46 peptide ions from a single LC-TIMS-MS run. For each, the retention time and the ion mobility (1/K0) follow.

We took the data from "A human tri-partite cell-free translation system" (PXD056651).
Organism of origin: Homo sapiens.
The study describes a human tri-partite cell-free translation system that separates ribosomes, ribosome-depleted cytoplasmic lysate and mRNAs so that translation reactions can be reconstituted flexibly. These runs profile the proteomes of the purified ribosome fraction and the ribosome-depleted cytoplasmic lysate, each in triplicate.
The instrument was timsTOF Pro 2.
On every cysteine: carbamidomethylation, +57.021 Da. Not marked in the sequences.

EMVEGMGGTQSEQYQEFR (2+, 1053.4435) RT 56.9 min; 1/K0 = 1.122
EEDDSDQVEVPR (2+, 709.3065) RT 32.2 min; 1/K0 = 0.951
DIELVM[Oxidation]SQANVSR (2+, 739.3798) RT 53.6 min; 1/K0 = 1.034
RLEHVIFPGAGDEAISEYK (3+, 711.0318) RT 62.3 min; 1/K0 = 0.906
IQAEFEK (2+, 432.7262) RT 26.2 min; 1/K0 = 0.790
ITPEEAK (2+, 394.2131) RT 11.9 min; 1/K0 = 0.741
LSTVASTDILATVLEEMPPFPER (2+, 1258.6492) RT 105.4 min; 1/K0 = 1.328
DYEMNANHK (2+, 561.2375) RT 12.1 min; 1/K0 = 0.864
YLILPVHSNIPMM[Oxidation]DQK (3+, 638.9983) RT 75.7 min; 1/K0 = 0.834
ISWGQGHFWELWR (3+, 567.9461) RT 92.4 min; 1/K0 = 0.806
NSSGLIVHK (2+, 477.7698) RT 16.5 min; 1/K0 = 0.797
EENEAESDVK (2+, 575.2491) RT 10.3 min; 1/K0 = 0.868
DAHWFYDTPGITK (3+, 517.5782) RT 68.8 min; 1/K0 = 0.788
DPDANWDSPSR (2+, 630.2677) RT 31.8 min; 1/K0 = 0.913
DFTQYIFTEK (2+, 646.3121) RT 83.3 min; 1/K0 = 0.929
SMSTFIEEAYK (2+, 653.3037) RT 67.5 min; 1/K0 = 0.944
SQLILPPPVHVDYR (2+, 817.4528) RT 74.4 min; 1/K0 = 1.083
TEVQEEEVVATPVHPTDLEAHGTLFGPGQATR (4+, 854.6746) RT 75.0 min; 1/K0 = 1.065
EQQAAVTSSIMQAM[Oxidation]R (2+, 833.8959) RT 48.2 min; 1/K0 = 1.064
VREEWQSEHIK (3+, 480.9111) RT 20.5 min; 1/K0 = 0.768
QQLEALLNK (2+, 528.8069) RT 52.7 min; 1/K0 = 0.875
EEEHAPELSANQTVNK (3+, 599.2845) RT 28.0 min; 1/K0 = 0.780
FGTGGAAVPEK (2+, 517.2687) RT 28.9 min; 1/K0 = 0.843
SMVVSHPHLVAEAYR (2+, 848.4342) RT 41.3 min; 1/K0 = 1.108
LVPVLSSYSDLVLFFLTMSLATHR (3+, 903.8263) RT 106.4 min; 1/K0 = 1.106
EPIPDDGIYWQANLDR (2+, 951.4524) RT 81.2 min; 1/K0 = 1.108
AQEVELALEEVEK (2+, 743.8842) RT 72.6 min; 1/K0 = 1.007
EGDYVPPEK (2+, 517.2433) RT 22.3 min; 1/K0 = 0.842
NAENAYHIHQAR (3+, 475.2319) RT 11.5 min; 1/K0 = 0.776
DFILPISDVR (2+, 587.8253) RT 93.3 min; 1/K0 = 0.902
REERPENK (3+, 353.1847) RT 0.8 min; 1/K0 = 0.692
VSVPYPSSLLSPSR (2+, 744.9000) RT 79.7 min; 1/K0 = 1.005
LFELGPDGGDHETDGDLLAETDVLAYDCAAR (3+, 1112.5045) RT 103.3 min; 1/K0 = 1.084
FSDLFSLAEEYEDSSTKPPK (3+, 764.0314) RT 91.2 min; 1/K0 = 0.960
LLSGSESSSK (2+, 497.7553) RT 12.8 min; 1/K0 = 0.806
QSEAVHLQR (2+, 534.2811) RT 14.8 min; 1/K0 = 0.865
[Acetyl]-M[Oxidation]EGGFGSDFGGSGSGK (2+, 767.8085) RT 55.2 min; 1/K0 = 1.051
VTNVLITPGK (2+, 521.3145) RT 47.5 min; 1/K0 = 0.847
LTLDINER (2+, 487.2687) RT 52.0 min; 1/K0 = 0.828
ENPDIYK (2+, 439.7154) RT 20.9 min; 1/K0 = 0.815
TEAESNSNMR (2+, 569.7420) RT 8.9 min; 1/K0 = 0.876
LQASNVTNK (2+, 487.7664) RT 13.6 min; 1/K0 = 0.814
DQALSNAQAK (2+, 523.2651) RT 13.0 min; 1/K0 = 0.851
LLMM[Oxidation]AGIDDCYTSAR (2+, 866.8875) RT 65.1 min; 1/K0 = 1.069
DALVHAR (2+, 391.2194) RT 13.5 min; 1/K0 = 0.759
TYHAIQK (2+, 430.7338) RT 9.1 min; 1/K0 = 0.755